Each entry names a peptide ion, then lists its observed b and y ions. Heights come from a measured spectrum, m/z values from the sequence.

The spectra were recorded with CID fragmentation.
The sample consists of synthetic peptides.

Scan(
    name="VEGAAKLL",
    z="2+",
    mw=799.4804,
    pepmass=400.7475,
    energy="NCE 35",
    ions={
    132.102: (3, "y1"),
    229.118: (47, "b2"),
    245.186: (3, "y2"),
    286.140: (3, "b3"),
    335.200: (1, "b7++"),
    351.213: (2, "y7++"),
    357.177: (4, "b4"),
    373.281: (3, "y3"),
    428.214: (2, "b5"),
    444.318: (8, "y4"),
    515.355: (3, "y5"),
    556.309: (3, "b6"),
    572.377: (100, "y6"),
    669.393: (7, "b7"),
    701.419: (6, "y7")
}
)

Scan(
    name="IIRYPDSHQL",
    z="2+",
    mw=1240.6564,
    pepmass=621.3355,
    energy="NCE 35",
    ions={
    260.160: (5, "y2"),
    383.277: (4, "b3"),
    397.219: (2, "y3"),
    484.251: (29, "y4"),
    491.759: (17, "b8++"),
    546.340: (22, "b4"),
    555.788: (100, "b9++"),
    564.793: (17, "y9++"),
    599.278: (3, "y5"),
    696.331: (11, "y6"),
    758.420: (59, "b6"),
    845.452: (10, "b7"),
    859.394: (5, "y7"),
    982.510: (23, "b8")
}
)

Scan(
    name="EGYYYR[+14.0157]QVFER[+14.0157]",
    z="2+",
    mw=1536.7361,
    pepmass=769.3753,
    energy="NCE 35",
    ions={
    318.177: (2, "y2"),
    350.135: (3, "b3"),
    423.693: (2, "b6++"),
    431.748: (2, "y6++"),
    465.246: (7, "y3"),
    513.198: (4, "b4"),
    564.314: (10, "y4"),
    594.812: (1, "y8++"),
    610.790: (2, "b9++"),
    675.312: (7, "b10++"),
    676.261: (4, "b5"),
    692.373: (20, "y5"),
    704.854: (100, "y10++"),
    846.378: (6, "b6"),
    974.437: (3, "b7"),
    1073.505: (9, "b8"),
    1220.573: (14, "b9"),
    1349.616: (36, "b10")
}
)